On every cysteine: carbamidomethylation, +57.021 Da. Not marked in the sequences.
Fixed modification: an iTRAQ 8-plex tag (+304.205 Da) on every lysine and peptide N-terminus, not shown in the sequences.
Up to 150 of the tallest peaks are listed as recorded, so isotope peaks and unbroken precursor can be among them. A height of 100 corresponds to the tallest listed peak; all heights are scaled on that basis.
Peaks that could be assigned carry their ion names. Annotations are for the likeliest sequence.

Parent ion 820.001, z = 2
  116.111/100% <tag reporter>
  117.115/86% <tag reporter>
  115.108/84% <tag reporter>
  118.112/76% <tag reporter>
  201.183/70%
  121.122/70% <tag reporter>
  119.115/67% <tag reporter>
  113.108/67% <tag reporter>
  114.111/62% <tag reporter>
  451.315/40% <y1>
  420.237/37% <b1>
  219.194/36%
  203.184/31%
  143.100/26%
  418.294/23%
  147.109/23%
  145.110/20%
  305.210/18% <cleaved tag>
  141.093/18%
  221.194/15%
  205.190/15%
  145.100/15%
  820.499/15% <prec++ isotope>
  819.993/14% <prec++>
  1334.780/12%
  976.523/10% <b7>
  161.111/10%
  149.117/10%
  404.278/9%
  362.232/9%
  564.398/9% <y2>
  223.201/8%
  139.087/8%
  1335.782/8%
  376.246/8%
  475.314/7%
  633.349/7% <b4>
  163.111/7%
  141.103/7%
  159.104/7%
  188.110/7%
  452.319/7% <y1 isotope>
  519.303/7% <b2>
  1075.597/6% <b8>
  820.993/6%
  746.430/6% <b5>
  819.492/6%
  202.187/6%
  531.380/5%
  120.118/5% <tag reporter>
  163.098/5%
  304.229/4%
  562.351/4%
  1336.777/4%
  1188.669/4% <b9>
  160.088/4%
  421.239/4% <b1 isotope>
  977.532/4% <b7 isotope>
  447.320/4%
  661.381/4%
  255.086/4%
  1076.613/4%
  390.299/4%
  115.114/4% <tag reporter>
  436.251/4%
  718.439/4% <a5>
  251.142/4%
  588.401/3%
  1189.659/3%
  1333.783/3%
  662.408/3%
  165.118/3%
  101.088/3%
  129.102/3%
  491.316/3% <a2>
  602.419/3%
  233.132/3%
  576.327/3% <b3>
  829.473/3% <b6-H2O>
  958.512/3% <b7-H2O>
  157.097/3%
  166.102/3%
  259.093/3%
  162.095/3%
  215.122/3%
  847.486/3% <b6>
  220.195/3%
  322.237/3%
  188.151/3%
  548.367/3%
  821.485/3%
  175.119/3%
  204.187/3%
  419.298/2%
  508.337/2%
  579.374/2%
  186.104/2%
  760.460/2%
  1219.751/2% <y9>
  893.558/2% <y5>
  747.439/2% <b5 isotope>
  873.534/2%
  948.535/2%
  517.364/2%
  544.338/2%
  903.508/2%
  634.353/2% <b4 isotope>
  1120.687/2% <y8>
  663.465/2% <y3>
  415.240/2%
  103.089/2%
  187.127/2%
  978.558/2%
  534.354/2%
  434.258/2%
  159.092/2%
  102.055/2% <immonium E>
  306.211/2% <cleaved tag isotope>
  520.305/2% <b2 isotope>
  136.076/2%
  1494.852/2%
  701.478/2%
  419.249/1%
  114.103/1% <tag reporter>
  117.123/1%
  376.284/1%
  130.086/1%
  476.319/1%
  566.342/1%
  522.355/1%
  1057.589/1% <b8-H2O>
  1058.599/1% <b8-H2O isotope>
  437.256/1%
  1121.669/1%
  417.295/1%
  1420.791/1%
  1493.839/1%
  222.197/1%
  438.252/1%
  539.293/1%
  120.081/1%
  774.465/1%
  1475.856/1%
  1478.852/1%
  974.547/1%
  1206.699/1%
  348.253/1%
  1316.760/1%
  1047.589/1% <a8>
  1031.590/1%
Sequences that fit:
* DVGGLTEVIK, 90%
Mods: only the fixed ones; Formula: C59[13C]14H127N17[15N]2O22; Calculated mass: 1637.9813 Da; Explained intensity: 58%; Protein match: Cell division protein (ftsH, B0JPM0); Residues: 95-104; Protein's organism: Microcystis aeruginosa

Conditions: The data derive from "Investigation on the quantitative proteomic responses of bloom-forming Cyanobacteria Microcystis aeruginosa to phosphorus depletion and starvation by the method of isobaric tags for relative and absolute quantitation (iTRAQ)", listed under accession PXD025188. Taxonomy: Microcystis aeruginosa. Conditions of this sample: strain: FACHB-905; material: cells; medium: BG-11 with varied phosphorus; time: 7 days; mixed conditions: phosphorus 5.4 mg/L (2 replicates), 0.054 mg/L (3 replicates), 0 mg/L (3 replicates); fraction: SCX fraction 6. Enzyme: trypsin. Acquired on Q Exactive HF with HCD.